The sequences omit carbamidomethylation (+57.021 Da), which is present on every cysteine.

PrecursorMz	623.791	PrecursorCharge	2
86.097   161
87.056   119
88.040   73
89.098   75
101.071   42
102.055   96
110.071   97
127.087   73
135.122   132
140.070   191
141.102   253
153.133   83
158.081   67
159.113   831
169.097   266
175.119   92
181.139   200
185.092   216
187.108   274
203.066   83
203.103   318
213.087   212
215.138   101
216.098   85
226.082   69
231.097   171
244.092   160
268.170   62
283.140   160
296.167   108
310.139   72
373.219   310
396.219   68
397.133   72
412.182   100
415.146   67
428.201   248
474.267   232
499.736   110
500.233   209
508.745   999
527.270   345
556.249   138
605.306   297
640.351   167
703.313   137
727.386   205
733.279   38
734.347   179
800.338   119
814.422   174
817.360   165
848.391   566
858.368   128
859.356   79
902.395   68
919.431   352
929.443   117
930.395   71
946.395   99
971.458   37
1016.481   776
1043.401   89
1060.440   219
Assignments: 87.056 is Imm-N | 102.055 is a1 | 141.102 is int PA-CO | 169.097 is int PA | 175.119 is y1 | 203.103 is a2 | 213.087 is b2-H2O | 216.098 is int NE-CO | 226.082 is int NE-H2O | 231.097 is b2 | 244.092 is int NE | 283.140 is int PAN | 310.139 is b3-H2O | 373.219 is y3 | 412.182 is int PANE | 474.267 is y4 | 499.736 is y9-H2O 2+ | 500.233 is y9-NH3 2+ | 508.745 is y9 2+ | 605.306 is y5 | 734.347 is y6 | 848.391 is y7 | 902.395 is y8-NH3 | 919.431 is y8 | 1016.481 is y9
Candidates, best first:
- ETPANEMTPTR	firm
Modifications: none
Elemental formula: C50H83N15O20S
Theoretical neutral mass: 1245.5660 Da
Share of listed intensity explained: 53%
Observed mass: 1245.567 Da

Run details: This sample is of Homo sapiens origin. Conditions of this sample: strain: HCA2-hTert; material: primary fibroblasts; genotype: ATG7 knockout; treatment: heavy SILAC labeling (13C6 Arg, 13C6 Lys); time: 6 days of labeling; medium: SILAC MEM with 15% dialyzed FBS; setting: confluent quiescent culture. Precursors were fragmented using HCD.